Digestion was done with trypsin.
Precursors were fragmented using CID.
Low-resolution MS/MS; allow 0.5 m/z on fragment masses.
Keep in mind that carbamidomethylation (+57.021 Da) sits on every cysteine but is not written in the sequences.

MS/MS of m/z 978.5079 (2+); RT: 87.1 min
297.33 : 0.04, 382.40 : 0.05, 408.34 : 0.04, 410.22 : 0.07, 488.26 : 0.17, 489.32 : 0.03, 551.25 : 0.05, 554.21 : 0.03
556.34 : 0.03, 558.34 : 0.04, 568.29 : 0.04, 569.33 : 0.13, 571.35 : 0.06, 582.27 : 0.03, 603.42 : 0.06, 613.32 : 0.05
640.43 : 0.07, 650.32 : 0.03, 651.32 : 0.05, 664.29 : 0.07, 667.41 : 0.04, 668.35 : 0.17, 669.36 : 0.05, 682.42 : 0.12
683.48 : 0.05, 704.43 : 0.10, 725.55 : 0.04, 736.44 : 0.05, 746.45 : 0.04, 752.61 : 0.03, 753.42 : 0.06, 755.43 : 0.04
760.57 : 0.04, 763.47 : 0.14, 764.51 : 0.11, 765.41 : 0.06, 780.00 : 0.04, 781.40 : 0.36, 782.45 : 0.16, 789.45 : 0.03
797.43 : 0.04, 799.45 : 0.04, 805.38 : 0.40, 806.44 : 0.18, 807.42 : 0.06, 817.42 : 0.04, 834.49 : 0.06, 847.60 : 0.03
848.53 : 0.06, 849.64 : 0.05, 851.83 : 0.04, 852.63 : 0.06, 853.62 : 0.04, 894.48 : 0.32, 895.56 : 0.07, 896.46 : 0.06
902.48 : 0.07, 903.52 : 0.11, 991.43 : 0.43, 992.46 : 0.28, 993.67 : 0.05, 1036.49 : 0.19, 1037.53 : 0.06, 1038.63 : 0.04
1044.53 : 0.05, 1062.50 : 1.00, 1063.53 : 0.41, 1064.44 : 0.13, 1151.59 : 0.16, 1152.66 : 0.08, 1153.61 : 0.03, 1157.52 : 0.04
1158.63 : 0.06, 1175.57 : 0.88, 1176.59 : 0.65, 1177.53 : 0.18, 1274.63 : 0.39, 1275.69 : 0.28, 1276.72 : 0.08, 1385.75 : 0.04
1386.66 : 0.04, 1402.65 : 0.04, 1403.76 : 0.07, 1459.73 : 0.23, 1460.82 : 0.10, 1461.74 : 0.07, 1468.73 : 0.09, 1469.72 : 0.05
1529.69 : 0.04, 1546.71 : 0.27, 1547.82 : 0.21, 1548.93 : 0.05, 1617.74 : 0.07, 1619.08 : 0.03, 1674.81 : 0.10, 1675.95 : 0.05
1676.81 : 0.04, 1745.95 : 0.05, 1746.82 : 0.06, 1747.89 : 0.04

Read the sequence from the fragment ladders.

Precursor m/z 978.5079, charge 2+, neutral mass 1955.001 Da.

y ladder, starting at 19.018 for water plus a proton, read from the C-terminus:
y(n) 488.26: +469.24 = a gap that this step does not resolve
y(n) 603.42: +115.16 = D
y(n) 704.43: +101.01 = T
y(n) 805.38: +100.95 = T
y(n) 991.43: +186.05 = a gap that fits W, or A + D, or E + G, or S + V (order open)
y(n) 1062.50: +71.07 = A
y(n) 1175.57: +113.07 = L/I
y(n) 1274.63: +99.06 = V
y(n) 1402.65: +128.02 = K/Q
y(n) 1459.73: +57.08 = G
y(n) 1546.71: +86.98 = S
y(n) 1617.74: +71.03 = A
y(n) 1674.81: +57.07 = G
y(n) 1745.95: +71.14 = A
Remaining mass between the last y ion and MH+: 210.06 = a gap that fits L/I + P (order open)

b-ion series, N-terminus onward, starting at 1.007 (a proton):
b(n) 410.22: +409.21 = a gap that this step does not resolve
b(n) 554.21: +143.99 = a gap that fits G + S (order open)
b(n) 682.42: +128.21 = K/Q
b(n) 781.40: +98.98 = V
b(n) 894.48: +113.08 = L/I
b(n) 1036.49: +142.01 = possibly A + A
b(n) 1151.59: +115.10 = D
b(n) 1468.73: +317.14 = a gap that fits M + W (order open)
The whole peptide (MH+ - H2O) lies 469.27 above the last b ion, matching a gap that this step does not resolve

Joining the ladders at b 1036.49 and y 991.43: 70.90 = A

Sequence with mass gaps: [gap 210.06]AGASG(K/Q)VLAADTTD[gap 469.24]. L is written for L/I.

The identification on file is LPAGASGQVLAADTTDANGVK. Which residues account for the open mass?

210.06: LP, 210.137 by calculation
469.24: ANGVK, 469.265 by calculation
Its calculated mass is 1954.996 Da, and the precursor gives 1955.001.

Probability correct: 0.99
What each peak is: 488.26 is y(5)+ | 603.42 is y(6)+ | 704.43 is y(7)+ | 805.38 is y(8)+ | 991.43 is y(10)+ | 1062.50 is y(11)+ | 1175.57 is y(12)+ | 1274.63 is y(13)+ | 1402.65 is y(14)+ | 1459.73 is y(15)+ | 1546.71 is y(16)+ | 1617.74 is y(17)+ | 1674.81 is y(18)+ | 1745.95 is y(19)+ | 410.22 is b(5)+ | 554.21 is b(7)+ | 682.42 is b(8)+ | 781.40 is b(9)+ | 894.48 is b(10)+ | 1036.49 is b(12)+ | 1151.59 is b(13)+ | 1468.73 is b(16)+ | 902.48 is y(9)-H2O+ | 1044.53 is y(11)-H2O+ | 1157.52 is y(12)-H2O+ | 1158.63 is y(12)-NH3+ | 1385.75 is y(14)-NH3+ | 1529.69 is y(16)-NH3+ | 664.29 is b(8)-H2O+ | 763.47 is b(9)-H2O+ | 753.42 is a(9)+ | 489.32 is y(5)+ 13C | 683.48 is b(8)+ 13C | 782.45 is b(9)+ 13C | 806.44 is y(8)+ 13C | 895.56 is b(10)+ 13C | 992.46 is y(10)+ 13C | 1037.53 is b(12)+ 13C | 1063.53 is y(11)+ 13C | 1152.66 is b(13)+ 13C | 1176.59 is y(12)+ 13C | 1275.69 is y(13)+ 13C | 1386.66 is y(14)-NH3+ 13C | 1460.82 is y(15)+ 13C | 1469.72 is b(16)+ 13C | 1547.82 is y(16)+ 13C | 1675.95 is y(18)+ 13C | 1746.82 is y(19)+ 13C